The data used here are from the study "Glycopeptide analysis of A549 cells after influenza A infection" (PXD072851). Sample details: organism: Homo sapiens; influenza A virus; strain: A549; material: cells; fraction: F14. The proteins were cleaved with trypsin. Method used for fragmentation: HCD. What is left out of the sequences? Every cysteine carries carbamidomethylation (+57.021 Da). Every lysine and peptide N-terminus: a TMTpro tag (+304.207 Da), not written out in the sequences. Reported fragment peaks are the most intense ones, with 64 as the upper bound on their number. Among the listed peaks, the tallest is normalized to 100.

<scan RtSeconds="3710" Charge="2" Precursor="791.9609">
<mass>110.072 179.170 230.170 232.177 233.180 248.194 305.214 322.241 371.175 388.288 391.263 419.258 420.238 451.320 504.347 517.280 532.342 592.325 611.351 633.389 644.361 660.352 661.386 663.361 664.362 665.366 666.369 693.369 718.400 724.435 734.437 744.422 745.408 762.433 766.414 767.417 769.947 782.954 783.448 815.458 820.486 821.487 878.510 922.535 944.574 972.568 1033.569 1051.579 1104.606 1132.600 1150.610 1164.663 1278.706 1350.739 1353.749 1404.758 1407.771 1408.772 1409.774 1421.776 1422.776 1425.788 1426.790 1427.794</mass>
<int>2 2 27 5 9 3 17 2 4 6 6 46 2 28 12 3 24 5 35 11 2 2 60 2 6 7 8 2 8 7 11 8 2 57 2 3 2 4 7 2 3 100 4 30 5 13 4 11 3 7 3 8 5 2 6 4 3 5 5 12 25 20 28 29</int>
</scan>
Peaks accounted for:
451.32 y1 +K
611.35 y2 +C
724.44 y3 +L
821.49 y4 +P
922.54 y5 +T
1051.58 y6 +E
1164.66 y7 +L
419.26 b1 +N
532.34 b2 +L
661.39 b3 +E
762.43 b4 +T
972.57 b6 +PL
1132.60 b7 +C
1033.57 y6-H2O
644.36 b3-NH3
744.42 b4-H2O
745.41 b4-NH3
391.26 a1
504.35 a2
633.39 a3
734.44 a4
944.57 a6
1104.61 a7
782.95 p-H2O++
783.45 p-NH3++
371.18 int. PLC
305.21 intact tag
Proposed sequence: NLETPLCK
Confidence: high, 99%
Modified residues: only the fixed ones
Chemical formula: C57[13C]14H121N13[15N]4O20S
Calculated monoisotopic mass: 1581.9046 Da
Mass error: +1.7 ppm
Taxon: Homo sapiens
Neutral mass: 1581.907 Da